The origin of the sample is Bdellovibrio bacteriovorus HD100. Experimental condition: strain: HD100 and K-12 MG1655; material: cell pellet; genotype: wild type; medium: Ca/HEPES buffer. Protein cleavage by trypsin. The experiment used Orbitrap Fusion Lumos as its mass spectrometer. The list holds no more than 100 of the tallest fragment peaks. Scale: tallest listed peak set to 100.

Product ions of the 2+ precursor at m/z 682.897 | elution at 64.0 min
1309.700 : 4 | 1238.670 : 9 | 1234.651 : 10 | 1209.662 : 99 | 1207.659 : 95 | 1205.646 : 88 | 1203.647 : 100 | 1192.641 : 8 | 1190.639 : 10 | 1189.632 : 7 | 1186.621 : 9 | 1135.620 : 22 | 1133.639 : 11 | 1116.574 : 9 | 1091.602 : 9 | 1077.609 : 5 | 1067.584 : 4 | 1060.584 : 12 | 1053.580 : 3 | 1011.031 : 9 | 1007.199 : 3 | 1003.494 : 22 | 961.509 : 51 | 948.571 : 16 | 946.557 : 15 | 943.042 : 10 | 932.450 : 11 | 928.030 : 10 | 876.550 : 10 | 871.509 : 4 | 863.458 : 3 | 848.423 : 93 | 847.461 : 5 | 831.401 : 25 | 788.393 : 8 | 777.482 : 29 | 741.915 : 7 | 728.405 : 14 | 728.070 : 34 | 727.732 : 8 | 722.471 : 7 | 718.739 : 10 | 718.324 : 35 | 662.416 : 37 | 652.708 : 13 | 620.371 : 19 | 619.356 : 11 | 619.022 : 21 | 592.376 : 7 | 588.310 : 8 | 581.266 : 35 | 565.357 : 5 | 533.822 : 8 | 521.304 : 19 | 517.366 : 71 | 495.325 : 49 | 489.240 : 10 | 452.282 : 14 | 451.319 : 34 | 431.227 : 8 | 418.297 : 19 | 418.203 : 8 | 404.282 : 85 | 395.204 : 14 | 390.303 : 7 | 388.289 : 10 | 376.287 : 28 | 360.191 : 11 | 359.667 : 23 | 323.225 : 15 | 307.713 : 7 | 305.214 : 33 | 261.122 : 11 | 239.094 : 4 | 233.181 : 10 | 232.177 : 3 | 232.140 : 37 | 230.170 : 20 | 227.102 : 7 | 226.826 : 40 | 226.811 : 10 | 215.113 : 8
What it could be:
1. [TMTpro]-VIPYVAGEGR, almost certain
Modified residues: a TMTpro tag on the N-terminus
Formula: C56[13C]7H102N14[15N]2O17
Monoisotopic mass: 1363.7784 Da
From protein: D-ribose periplasmic binding protein (rbsB, Q6MLD7)
Protein positions: 76-85
Species: Bdellovibrio bacteriovorus
Measured neutral mass: 1363.779 Da
Assignments: y8 = 848.423, b1 = 404.282, b2 = 517.366, y9 = 961.509, y2 = 232.140, cleaved tag = 305.214, b4 = 777.482, a1 = 376.287, y8-NH3 = 831.401, internal PYV = 360.191, b5 = 876.550, y5 = 489.240, internal PYVA = 431.227, y6 = 588.310, y4 = 418.203, y2-NH3 = 215.113